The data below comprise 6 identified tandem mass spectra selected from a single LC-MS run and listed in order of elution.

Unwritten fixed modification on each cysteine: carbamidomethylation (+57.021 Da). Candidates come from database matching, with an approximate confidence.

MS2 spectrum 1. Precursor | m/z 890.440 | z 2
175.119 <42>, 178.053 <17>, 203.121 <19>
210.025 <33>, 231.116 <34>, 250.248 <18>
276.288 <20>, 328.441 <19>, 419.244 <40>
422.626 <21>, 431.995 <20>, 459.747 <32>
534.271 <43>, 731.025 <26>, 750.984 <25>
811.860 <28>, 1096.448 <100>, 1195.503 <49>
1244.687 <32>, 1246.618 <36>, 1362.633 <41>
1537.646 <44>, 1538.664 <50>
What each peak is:
ion	m/z
y1 +R	175.12
y3 +IM	419.24
y4 +D	534.27
b2 +VM	231.12
b12	1246.62
a2	203.12
Shortlist:
  VMVTTGGTDLRDDIMR 90%
Taxon: Caenorhabditis elegans

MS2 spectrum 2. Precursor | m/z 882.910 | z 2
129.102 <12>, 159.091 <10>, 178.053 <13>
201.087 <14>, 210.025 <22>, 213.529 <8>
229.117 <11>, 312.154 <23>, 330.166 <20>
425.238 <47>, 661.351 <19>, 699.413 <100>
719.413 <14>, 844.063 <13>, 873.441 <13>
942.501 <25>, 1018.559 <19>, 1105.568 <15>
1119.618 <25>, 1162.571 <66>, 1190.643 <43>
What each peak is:
ion	m/z
y6	699.41
y9 +GAD	942.50
y10 +Y	1105.57
y11 +G	1162.57
b2 +AE	201.09
immonium W	159.09
Shortlist:
  AETDWGYGADPQVISR 90%
Taxon: Caenorhabditis elegans

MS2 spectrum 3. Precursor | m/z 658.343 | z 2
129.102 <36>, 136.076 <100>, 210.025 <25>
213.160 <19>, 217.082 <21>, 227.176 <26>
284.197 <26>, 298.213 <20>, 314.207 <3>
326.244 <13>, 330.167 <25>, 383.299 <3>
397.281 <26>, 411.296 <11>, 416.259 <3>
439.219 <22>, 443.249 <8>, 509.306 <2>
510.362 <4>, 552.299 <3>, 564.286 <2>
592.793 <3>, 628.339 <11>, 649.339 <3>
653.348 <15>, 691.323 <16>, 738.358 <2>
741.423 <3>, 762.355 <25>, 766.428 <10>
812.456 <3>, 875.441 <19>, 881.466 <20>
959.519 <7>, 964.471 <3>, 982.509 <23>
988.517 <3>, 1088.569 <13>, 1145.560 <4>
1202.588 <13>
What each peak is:
ion	m/z
y3 +YEK	439.22
y4 +I	552.30
y5 +T	653.35
y6 +I	766.43
y7 +D	881.47
y8 +T	982.51
y9 +Y	1145.56
y10 +G	1202.59
y1-H2O	129.10
y9-H2O(2+)	564.29
y10-H2O(2+)	592.79
precursor-H2O(2+)	649.34
internal TDI	330.17
internal DITI	443.25
immonium Y	136.08
Shortlist:
  LGYTDITIYEK 99%
Taxon: Caenorhabditis elegans

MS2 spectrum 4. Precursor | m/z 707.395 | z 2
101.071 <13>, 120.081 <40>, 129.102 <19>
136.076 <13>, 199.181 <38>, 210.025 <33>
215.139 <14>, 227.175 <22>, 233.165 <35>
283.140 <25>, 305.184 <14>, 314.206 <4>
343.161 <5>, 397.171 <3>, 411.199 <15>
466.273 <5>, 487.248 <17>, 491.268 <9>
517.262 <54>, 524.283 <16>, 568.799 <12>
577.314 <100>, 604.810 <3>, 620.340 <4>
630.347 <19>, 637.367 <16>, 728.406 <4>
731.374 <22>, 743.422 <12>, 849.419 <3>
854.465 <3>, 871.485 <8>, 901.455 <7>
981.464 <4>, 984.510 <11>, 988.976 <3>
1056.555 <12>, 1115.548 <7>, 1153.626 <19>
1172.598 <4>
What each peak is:
ion	m/z
y3 +ASK	305.18
y5 +PD	517.26
y6 +L	630.35
y7 +L	743.42
y8 +Q	871.49
y10 +GQ	1056.56
y11 +P	1153.63
y11(2+)	577.31
y1-H2O	129.10
y8-NH3	854.47
y9-H2O(2+)	491.27
y11-NH3(2+)	568.80
a2	233.17
internal LL-CO	199.18
internal LL	227.18
internal PGQ	283.14
internal PGQQ	411.20
internal PGQQL	524.28
internal PGQQLL	637.37
immonium Q	101.07
immonium F	120.08
Shortlist:
  FLPGQQLLPDASK 99%
Taxon: Caenorhabditis elegans

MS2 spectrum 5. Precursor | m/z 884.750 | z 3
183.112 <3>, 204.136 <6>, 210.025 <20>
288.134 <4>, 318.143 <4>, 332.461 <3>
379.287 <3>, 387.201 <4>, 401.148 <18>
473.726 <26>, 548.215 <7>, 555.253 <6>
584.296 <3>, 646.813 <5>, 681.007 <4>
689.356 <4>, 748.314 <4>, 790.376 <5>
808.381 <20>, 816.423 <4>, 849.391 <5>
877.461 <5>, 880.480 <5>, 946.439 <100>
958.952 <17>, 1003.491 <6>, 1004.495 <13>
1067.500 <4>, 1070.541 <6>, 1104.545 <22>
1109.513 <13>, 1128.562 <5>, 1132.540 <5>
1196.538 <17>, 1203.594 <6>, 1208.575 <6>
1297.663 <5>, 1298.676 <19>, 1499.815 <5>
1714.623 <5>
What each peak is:
ion	m/z
y6	689.36
y7 +C	849.39
y8 +P	946.44
y8(2+)	473.73
y9 +Y	1109.51
y9(2+)	555.25
y10 +S	1196.54
b7	808.38
b9 +PV	1004.50
b11 +GF	1208.58
b7-H2O	790.38
Shortlist:
  ELADEHLPVGFTFSYPCDQTGLR 90%
Taxon: Caenorhabditis elegans

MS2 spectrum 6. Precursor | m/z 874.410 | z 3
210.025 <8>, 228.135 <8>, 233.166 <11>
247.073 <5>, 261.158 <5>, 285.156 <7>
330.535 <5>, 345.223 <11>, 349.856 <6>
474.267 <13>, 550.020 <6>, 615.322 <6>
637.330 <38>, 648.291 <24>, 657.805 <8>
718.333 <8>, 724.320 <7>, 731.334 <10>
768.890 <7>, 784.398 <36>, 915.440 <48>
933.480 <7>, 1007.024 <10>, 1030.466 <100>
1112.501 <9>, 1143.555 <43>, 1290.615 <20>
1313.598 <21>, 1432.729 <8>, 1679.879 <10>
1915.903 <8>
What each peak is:
ion	m/z
y3 +GLR	345.22
y4 +E	474.27
y5 +Y	637.33
y6 +F	784.40
y7 +M	915.44
y8 +D	1030.47
y9 +I	1143.56
y10 +F	1290.62
y19(2+)	1112.50
b2 +LN	228.14
b3 +G	285.16
b13-H2O	1313.60
internal FI-CO	233.17
internal DM	247.07
internal FI	261.16
Shortlist:
  LNGLNGSNETETTFIDMFYEGLR 99%
Taxon: Caenorhabditis elegans

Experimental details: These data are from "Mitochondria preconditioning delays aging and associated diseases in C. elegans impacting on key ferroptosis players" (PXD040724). Material from Caenorhabditis elegans was analysed. Sample details: material: whole worms; extract: tryptic digest of worm lysate. The proteins had been digested by trypsin. Instrument = Q Exactive.